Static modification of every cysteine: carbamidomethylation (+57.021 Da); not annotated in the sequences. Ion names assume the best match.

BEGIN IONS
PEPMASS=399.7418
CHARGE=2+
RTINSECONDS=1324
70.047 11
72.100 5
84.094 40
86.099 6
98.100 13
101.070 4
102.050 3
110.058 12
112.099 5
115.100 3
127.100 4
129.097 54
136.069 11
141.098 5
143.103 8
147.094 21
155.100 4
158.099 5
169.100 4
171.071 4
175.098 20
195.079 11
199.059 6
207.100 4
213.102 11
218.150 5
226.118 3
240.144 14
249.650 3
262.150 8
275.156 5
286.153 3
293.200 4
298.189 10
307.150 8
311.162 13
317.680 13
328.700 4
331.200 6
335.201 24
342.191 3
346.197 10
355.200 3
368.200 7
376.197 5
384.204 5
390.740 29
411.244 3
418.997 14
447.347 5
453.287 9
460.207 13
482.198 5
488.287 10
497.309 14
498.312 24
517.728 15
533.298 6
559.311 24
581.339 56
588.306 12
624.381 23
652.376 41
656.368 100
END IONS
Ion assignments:
218.150: y2 +AK
488.287: y6
559.311: y7 +A
656.368: y8 +P
453.287: b5
581.339: b7 +AG
652.376: b8 +A
293.200: b3-18
624.381: a8
390.740: p-18(2+)
Putative peptide: K(me)PAAAAGAK
P(correct): 0.90
Molecular formula: C35H63N11O10; Error: -8.6 ppm; Explained intensity: 36%; Bonds covered: 6 of 8; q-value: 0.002; Source protein: Histone H1.4 (H1-4, P10412); Protein's organism: Homo sapiens; Measured neutral mass: 797.469 Da; Residues the ladder does not order: A6-G7

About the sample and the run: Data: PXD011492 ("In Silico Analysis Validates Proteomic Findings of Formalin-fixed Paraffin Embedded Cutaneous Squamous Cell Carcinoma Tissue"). The sample was obtained from Homo sapiens. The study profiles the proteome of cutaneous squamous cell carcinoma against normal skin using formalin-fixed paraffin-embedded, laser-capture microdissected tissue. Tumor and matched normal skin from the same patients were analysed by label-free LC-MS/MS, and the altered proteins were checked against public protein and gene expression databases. Experimental condition: material: skin tissue, formalin-fixed paraffin-embedded, laser-capture microdissected; clinical group: cutaneous squamous cell carcinoma tumor. The digestion used trypsin. MS used: LTQ Orbitrap.